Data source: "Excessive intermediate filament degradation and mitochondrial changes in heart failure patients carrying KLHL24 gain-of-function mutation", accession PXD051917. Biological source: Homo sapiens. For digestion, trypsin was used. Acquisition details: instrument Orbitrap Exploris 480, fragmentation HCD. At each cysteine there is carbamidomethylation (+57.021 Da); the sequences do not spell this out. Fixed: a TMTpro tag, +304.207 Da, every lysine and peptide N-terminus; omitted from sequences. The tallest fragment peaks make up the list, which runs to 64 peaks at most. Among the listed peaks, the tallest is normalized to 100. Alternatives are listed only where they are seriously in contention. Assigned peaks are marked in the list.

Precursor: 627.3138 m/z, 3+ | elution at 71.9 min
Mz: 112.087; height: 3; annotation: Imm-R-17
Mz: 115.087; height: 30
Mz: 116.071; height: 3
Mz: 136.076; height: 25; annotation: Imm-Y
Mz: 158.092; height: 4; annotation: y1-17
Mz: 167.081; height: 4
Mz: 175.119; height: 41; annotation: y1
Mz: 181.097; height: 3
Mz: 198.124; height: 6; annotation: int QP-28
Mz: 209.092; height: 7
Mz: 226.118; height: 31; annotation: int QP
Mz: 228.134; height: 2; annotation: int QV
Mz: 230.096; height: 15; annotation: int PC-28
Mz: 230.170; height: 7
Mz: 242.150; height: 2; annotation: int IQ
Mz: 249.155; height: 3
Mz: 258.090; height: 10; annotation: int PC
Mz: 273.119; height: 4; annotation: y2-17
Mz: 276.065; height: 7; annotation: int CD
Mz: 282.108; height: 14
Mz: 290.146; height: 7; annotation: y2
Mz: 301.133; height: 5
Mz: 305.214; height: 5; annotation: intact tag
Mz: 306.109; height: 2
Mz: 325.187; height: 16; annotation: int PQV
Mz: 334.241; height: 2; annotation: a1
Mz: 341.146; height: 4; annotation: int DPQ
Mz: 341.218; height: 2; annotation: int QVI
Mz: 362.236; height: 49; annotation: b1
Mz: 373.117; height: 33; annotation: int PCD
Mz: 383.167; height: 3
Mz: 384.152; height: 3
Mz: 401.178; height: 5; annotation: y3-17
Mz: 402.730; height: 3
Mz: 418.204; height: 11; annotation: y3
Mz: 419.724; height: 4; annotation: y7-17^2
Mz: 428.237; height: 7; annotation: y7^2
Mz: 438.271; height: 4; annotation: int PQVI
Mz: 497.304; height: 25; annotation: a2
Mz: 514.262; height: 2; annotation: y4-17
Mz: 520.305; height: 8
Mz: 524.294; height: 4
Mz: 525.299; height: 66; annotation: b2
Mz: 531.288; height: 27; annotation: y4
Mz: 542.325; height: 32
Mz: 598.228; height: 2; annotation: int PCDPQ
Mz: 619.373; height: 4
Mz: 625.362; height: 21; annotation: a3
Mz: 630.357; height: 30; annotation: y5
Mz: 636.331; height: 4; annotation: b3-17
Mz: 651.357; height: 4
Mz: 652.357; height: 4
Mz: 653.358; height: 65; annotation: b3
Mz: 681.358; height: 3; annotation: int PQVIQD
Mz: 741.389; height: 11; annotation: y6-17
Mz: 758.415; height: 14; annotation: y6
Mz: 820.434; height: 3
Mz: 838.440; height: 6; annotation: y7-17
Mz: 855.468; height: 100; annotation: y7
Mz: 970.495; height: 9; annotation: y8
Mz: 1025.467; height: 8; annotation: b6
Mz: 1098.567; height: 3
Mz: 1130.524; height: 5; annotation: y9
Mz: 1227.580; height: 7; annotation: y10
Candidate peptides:
* GYQPCDPQVIQDR (prob. 99%)
Matched intensity: 83%; Protein: Spectrin beta chain, erythrocytic (SPTB, P11277); Location: 599-611; Protein's organism: Homo sapiens; Precursor neutral mass: 1878.920 Da; Order taken from the database: none